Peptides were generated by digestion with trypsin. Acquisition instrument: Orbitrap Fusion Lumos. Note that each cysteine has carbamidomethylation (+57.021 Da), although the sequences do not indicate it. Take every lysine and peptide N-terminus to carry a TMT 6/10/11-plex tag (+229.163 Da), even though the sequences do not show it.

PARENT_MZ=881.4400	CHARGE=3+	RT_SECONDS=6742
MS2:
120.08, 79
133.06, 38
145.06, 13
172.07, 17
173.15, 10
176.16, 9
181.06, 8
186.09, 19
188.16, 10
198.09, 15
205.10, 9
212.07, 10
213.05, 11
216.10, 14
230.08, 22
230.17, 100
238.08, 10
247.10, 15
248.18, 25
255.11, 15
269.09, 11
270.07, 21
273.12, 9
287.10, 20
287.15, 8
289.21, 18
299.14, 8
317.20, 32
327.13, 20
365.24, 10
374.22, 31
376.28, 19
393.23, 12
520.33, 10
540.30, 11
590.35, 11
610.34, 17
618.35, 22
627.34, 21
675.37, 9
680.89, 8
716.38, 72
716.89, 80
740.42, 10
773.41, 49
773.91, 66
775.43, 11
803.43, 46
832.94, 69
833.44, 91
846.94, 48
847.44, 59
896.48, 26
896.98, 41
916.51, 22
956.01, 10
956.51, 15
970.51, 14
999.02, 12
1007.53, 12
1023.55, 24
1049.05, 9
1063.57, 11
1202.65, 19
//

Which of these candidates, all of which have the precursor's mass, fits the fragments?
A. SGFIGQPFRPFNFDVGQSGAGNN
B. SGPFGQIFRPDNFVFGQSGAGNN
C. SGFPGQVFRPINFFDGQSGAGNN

B fits best.

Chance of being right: 0.99
Peak labels: imm(F) (120.08), y1 (133.06), int(GAG) (186.09), int(SGA-18) (198.09), int(SGA) (216.10), y2-17 (230.08), intact tag (230.17), y2 (247.10), int(GQS-18) (255.11), int(GQS) (273.12), y3-17 (287.10), a1 (289.21), b1 (317.20), int(PDN) (327.13), b2 (374.22), a4 (590.35), b9^2+ (610.34), b4 (618.35), b5 (675.37), b11^2+ (716.38), b11^2+ M+1 (716.89), b12^2+ (773.41), b12^2+ M+1 (773.91), a6 (775.43), b6 (803.43), b13^2+ (846.94), b13^2+ M+1 (847.44), b14^2+ (896.48), b14^2+ M+1 (896.98), b7 (916.51), b8 (1063.57), b9-17 (1202.65)